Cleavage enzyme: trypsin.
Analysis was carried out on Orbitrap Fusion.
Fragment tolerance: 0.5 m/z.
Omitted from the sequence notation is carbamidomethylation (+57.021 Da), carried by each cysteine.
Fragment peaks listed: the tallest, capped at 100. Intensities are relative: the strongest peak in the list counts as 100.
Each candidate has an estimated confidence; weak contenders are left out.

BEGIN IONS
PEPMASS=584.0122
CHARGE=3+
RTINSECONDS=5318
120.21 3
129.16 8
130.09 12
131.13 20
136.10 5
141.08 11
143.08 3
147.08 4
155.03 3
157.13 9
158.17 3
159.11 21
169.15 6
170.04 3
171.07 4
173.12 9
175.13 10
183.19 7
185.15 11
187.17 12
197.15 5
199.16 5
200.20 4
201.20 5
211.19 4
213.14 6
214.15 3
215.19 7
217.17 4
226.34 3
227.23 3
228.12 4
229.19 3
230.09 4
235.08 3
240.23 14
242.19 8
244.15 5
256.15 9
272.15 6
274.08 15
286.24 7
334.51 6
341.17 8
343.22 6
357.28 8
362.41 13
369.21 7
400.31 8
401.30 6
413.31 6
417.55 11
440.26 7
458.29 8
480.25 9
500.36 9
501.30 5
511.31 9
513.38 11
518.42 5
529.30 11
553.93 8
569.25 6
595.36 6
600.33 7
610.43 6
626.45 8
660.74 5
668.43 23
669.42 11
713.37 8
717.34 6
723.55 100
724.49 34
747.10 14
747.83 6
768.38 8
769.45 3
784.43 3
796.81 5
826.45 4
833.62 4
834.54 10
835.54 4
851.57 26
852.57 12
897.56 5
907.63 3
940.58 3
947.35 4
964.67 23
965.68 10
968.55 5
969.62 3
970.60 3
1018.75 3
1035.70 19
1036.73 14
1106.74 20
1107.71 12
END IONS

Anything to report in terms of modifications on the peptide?
Negative.

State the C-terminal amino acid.
K = lysine.

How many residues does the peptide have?
Residues: 17.

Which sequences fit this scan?
1. GTVGDTLAALQPLLRPK, probability 0.99

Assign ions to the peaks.
y1-H2O at 129.16; y1-NH3 at 130.09; a2 at 131.13; b2-H2O at 141.08; y1 at 147.08; b2 at 159.11; b3-H2O at 240.23; y2 at 244.15; y6²⁺ at 362.41; y3 at 400.31; y4 at 513.38; y9²⁺ at 518.42; y10²⁺ or b12-H2O²⁺ at 553.93; y5 at 626.45; y6 at 723.55; y6+i at 724.49; y14²⁺ at 747.10; b9-H2O at 768.38; b9-H2O+i at 769.45; y7-NH3 at 834.54; y7-NH3+i at 835.54; y7 at 851.57; y7+i at 852.57; y8 at 964.67; y8+i at 965.68; y9 at 1035.70; y9+i at 1036.73; y10 at 1106.74; y10+i at 1107.71

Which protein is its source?
Pyruvate dehydrogenase [ubiquinone] (poxB, A0QZB5), residues 308 to 324.